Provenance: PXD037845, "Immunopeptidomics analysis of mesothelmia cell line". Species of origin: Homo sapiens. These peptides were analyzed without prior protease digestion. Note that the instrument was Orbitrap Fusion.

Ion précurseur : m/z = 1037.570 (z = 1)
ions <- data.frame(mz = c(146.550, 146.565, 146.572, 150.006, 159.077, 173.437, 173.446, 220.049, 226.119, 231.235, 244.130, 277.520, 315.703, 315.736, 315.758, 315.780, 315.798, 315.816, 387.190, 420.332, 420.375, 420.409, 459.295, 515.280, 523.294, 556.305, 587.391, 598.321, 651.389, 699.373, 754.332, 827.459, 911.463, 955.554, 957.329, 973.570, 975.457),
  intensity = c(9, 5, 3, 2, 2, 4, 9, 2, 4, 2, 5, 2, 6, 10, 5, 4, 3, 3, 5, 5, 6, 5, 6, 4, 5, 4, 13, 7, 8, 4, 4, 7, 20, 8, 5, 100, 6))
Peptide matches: {"SAIDKM[Oxidation]TKK": "probable"}
Elemental formula: C43H80N12O15S
Calculated monoisotopic mass: 1036.5587 Da
Share of listed intensity explained: 51%
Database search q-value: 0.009
Species: Homo sapiens
Residues whose order the peaks leave open: S1-A2, I3-D4, M6-K9
What each peak is: p-64 at 973.570, y5-64 at 587.391, y5 at 651.389, b6-64 at 598.321, y4-64 at 459.295, b4 at 387.190, y4 at 523.294, b7-64 at 699.373, b5 at 515.280, b2 at 159.077